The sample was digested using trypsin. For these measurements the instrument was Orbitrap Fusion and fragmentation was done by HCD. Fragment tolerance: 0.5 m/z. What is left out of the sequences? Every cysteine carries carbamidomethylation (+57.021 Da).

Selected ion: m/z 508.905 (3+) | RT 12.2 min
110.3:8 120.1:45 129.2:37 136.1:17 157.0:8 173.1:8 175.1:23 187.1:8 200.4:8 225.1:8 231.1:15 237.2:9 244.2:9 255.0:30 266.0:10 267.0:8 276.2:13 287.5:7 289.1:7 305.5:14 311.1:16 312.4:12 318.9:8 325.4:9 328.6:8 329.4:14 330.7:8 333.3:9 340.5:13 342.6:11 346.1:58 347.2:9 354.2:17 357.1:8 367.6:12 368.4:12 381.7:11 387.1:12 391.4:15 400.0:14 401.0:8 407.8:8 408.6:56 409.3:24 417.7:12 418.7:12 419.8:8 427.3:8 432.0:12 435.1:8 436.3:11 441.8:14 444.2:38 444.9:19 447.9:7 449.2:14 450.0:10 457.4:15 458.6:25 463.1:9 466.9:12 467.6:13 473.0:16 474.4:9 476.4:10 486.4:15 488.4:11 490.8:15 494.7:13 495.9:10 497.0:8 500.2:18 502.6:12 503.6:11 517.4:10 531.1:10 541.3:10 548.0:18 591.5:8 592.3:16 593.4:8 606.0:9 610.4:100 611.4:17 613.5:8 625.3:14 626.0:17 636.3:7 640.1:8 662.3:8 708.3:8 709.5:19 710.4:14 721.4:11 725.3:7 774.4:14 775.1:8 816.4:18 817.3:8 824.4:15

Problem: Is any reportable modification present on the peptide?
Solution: No, none to report.

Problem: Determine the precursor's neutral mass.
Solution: From (m/z − 1.00728) × 3 we get 1523.693 Da.

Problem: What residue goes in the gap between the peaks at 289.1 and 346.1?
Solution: For a gap of 57.0, the match is glycine (G), with residue mass 57.0.

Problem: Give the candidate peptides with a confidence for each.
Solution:
* FKHQCDVTYGNR (0.99)

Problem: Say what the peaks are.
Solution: 110.3 -> imm(H), 120.1 -> imm(F), 136.1 -> imm(Y), 175.1 -> y1, 255.0 -> y4(2+), 276.2 -> b2, 289.1 -> y2, 346.1 -> y3, 408.6 -> b6(2+), 541.3 -> b4, 610.4 -> y5, 611.4 -> y5 iso1, 625.3 -> y10(2+), 709.5 -> y6, 816.4 -> b6, 817.3 -> b6 iso1, 824.4 -> y7